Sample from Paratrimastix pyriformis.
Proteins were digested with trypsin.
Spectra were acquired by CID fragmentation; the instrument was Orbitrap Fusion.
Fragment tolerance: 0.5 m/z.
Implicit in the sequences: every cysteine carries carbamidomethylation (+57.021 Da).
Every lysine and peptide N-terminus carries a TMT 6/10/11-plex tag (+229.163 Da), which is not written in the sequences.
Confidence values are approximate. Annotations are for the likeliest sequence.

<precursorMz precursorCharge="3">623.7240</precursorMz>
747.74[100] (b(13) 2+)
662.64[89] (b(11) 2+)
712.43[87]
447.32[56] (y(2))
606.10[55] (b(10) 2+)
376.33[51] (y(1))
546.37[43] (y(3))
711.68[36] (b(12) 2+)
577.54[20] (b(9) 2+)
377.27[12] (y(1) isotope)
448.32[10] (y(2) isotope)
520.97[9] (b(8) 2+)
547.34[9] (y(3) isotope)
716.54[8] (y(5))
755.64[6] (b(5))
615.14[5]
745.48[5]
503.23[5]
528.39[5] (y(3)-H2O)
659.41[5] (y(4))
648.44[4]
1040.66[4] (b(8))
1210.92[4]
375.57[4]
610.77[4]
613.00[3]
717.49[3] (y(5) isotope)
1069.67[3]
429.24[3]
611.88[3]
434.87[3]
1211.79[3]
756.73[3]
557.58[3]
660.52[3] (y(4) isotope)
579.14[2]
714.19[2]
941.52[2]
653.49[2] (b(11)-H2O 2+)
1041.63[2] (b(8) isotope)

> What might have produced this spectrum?
QQLGVLGDLGIVAK
Confidence: 99%

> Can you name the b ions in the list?
b5, b8, b9, b10, b11, b12 and b13.

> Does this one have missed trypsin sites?
Count: 0.

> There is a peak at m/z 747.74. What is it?
m/z 747.74 is due to b(13) 2+, that is, the first 13 residues (QQLGVLGDLGIVA), charge 2+.

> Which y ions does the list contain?
y1, y2, y3, y4 and y5.